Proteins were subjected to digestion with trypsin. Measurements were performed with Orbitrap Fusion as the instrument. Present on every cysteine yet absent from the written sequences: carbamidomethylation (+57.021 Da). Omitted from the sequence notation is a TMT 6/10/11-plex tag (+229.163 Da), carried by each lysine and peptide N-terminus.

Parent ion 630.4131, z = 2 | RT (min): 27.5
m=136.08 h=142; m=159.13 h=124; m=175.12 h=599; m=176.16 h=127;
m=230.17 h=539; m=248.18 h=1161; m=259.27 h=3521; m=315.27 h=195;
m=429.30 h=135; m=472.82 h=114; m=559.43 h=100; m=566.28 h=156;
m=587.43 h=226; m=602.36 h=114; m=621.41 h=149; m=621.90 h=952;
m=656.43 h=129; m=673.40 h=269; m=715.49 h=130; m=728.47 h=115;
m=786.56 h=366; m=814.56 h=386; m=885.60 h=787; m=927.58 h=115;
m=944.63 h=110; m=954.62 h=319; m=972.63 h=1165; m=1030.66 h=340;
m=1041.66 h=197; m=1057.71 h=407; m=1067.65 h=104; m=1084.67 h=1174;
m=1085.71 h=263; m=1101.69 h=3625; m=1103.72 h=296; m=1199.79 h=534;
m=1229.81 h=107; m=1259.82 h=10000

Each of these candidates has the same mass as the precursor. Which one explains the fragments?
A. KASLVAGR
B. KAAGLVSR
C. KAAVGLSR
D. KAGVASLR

Candidate D: KAGVASLR.

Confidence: 0.99
Annotated peaks: p (1259.82), b6 (972.63), p-NH3++ (621.90), b5 (885.60), y1 (175.12), tag ion (230.17), a7 (1057.71), b4 (814.56), a4 (786.56), b6-H2O (954.62), y7 (673.40), b7 (1085.71), b1 (587.43), p-H2O++ (621.41), b3 (715.49), y6 (602.36), a6 (944.63), a1 (559.43)